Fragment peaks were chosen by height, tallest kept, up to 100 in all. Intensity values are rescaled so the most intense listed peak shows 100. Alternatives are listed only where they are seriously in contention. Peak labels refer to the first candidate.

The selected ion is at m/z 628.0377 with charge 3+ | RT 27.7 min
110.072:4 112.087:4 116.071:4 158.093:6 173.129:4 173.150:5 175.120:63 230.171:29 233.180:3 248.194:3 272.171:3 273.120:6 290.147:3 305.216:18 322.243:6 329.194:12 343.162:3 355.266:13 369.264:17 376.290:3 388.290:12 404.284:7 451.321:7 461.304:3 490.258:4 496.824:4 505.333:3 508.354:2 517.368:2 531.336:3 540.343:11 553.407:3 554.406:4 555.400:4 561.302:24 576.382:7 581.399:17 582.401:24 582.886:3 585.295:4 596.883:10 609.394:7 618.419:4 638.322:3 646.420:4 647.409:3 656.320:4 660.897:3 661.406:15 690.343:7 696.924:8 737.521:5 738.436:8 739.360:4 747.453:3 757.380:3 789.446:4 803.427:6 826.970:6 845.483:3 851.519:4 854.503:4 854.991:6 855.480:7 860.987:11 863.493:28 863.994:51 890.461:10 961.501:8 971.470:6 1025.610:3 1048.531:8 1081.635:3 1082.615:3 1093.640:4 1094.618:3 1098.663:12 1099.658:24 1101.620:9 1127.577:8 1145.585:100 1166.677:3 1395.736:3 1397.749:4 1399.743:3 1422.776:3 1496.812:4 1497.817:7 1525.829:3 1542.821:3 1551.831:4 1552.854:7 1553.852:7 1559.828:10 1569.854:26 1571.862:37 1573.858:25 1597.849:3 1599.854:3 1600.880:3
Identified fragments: 175.120 (y1+) | 290.147 (y2+) | 561.302 (y5+) | 690.343 (y6+) | 803.427 (y7+) | 890.461 (y8+) | 961.501 (y9+) | 1048.531 (y10+) | 1145.585 (y11+) | 737.521 (b1+) | 369.264 (b1++) | 461.304 (b3++) | 496.824 (b4++) | 540.343 (b5++) | 596.883 (b6++) | 661.406 (b7++) | 696.924 (b8++) | 747.453 (b9++) | 854.503 (b11++) | 158.093 (y1-NH3+) | 273.120 (y2-NH3+) | 1127.577 (y11-H2O+) | 531.336 (b5-H2O++) | 738.436 (b9-H2O++) | 845.483 (b11-H2O++) | 343.162 (int(PSAS)) | 585.295 (int(PSASLE)) | 112.087 (imm R-NH3) | 305.216 (cleaved tag)
ID: (tmtpro)-K(tmtpro)PSASLEATVDR [0.99]
Modifications: a TMTpro tag on the N-terminus and a TMTpro tag on K1
Explained intensity: 40%
Cleavages seen: 11 of 11
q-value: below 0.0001
Protein's organism: Mus musculus
Measured neutral mass: 1881.091 Da
Order taken from the database: none

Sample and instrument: Derived from Mus musculus. Sample conditions: material: medial prefrontal cortex. Proteolytic enzyme: trypsin. Recorded on Orbitrap Fusion Lumos.